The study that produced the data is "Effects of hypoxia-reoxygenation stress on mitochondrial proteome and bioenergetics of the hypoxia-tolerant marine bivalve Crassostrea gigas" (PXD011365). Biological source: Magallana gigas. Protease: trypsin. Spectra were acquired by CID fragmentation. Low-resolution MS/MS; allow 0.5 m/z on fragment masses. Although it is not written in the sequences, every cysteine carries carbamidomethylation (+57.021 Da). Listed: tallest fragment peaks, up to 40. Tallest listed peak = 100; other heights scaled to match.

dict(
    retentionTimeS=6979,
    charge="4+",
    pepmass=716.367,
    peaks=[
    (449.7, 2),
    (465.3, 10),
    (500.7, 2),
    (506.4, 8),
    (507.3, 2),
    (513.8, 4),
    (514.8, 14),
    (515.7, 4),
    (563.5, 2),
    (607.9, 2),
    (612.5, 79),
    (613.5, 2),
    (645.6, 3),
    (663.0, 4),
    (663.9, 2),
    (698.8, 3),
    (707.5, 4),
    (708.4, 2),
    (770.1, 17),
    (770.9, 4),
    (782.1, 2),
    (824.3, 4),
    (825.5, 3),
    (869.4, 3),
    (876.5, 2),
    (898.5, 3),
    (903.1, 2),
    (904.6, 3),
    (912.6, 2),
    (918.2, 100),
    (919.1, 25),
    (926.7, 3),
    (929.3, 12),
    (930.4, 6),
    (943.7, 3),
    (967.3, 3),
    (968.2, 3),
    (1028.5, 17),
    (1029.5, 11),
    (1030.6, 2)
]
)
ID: PLHTFEGFVPAQPEEGDIPASHVLFK 90%
Cleavages seen: 5 of 25
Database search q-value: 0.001
Observed mass: 2861.439 Da
Identified fragments: 449.7 is y8++, 465.3 is b8++, 506.4 is y4+ or y9++, 514.8 is b9++, 612.5 is y17+++, 770.1 is y14++, 898.5 is y8+, 918.2 is y17++, 926.7 is b17++, 929.3 is b8+, 930.4 is b8+ M+1, 1028.5 is b9+, 1029.5 is b9+ M+1